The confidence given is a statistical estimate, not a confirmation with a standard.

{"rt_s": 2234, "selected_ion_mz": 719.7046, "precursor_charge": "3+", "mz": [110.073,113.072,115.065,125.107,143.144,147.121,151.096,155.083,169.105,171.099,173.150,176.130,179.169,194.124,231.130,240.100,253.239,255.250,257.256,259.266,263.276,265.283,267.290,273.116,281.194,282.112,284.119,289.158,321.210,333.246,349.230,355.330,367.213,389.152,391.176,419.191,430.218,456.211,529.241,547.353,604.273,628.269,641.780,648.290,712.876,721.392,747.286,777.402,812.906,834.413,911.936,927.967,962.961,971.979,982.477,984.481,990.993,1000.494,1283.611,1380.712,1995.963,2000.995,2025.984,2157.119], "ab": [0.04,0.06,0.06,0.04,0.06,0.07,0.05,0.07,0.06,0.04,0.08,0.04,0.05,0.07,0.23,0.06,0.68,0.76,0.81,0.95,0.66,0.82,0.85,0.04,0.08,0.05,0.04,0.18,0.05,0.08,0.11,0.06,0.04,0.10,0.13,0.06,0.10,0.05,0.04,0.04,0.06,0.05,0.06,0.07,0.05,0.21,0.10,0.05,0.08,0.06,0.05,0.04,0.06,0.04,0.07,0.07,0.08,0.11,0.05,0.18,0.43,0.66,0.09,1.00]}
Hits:
* (tmtpro)-QTAGDANK(tmtpro)DTQEDR: low
Fragment matches:
  273.12 y2-17
  419.19 y3
  529.24 y4-18
  648.29 y5
  777.40 b5
  1380.71 y9

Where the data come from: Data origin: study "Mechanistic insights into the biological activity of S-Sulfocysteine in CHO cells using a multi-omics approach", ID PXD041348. Sample source (organism): Cricetulus griseus. Experimental condition: run type: fraction series; strain: CHO-K1 GS; material: cells; extract: tryptic peptides, high pH reversed-phase fraction; fraction: fraction 1. Cleavage enzyme: trypsin. Instrument: timsTOF Pro.